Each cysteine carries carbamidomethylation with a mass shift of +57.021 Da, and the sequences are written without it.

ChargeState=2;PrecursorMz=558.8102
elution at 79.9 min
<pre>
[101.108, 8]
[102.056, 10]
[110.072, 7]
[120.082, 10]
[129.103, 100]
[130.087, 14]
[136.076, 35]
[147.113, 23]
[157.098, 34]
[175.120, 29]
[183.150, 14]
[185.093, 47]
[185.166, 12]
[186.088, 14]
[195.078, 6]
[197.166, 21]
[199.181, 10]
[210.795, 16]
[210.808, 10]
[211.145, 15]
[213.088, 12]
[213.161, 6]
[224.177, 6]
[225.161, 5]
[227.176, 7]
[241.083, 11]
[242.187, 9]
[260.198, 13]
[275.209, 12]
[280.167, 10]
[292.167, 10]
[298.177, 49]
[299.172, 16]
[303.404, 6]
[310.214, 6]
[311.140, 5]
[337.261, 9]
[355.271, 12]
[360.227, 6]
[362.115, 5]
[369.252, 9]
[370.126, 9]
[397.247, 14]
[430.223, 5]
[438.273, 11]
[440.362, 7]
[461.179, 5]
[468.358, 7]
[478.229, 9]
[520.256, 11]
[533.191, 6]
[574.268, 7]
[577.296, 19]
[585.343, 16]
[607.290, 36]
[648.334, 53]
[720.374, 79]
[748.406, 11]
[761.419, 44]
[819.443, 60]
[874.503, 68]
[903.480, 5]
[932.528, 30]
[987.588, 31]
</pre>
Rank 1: SPLVLSCNVK, very high
Modified residues: only the fixed ones; Chemical formula: C48H85N13O15S; Calculated monoisotopic mass: 1115.6009 Da; Error: +4.4 ppm; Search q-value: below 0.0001; Source protein: Basigin, isoform G (Bsg, Q7KTJ7); Location: 420-429; Species: Drosophila melanogaster; Neutral mass: 1115.606 Da
Ion assignments:
imm(K): 101.108
y1-H2O+: 129.103
y1-NH3+: 130.087
y1+: 147.113
a2+: 157.098
b2+: 185.093
b3-H2O+: 280.167
b3+: 298.177
internal PLV: 310.214
y3+: 360.227
internal SCN: 362.115
a4+: 369.252
b4+: 397.247
y4+: 520.256
y5+: 607.290
y6+: 720.374
y7+: 819.443
y8+: 932.528
Probable co-eluting peptide: KLLIAVTSDR (2+), giving y1+ 175.120, b2+ 242.187, b3+ 355.271, b4+ 468.358, y4+ 478.229, y5+ 577.296, y6+ 648.334, y7+ 761.419, y8+ 874.503, y9+ 987.588

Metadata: Origin (species): Drosophila melanogaster. The proteins had been digested by trypsin. MS2 fragmentation method: HCD.